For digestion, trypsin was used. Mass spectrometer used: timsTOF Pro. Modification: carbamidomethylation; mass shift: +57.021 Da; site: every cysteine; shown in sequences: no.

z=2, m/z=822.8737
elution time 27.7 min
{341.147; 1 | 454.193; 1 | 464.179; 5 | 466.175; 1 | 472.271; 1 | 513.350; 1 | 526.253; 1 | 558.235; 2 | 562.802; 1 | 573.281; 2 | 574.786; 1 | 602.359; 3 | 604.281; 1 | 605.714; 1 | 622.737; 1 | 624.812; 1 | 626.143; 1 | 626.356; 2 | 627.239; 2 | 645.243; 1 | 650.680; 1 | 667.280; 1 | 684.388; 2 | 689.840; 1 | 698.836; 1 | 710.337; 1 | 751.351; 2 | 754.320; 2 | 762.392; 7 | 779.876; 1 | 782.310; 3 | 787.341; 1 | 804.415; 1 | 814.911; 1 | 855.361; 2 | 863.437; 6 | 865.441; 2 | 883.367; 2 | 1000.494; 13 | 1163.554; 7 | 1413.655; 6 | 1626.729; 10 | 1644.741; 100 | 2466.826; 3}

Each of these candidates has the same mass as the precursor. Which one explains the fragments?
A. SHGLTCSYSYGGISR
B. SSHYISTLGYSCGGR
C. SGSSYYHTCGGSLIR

C: SGSSYYHTCGGSLIR. Matches (b and y ions) = 0 for A, 0 for B and 10 for C.

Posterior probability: 99%
Marked peaks: b5-H2O (464.179), y10-H2O++ (573.281), y6 (602.359), b12++ (622.737), b6-H2O (627.239), b6 (645.243), y7 (762.392), b7 (782.310), a8 (855.361), y8 (863.437), b8 (883.367), y9 (1000.494), y10 (1163.554), y12 (1413.655), parent (1644.741)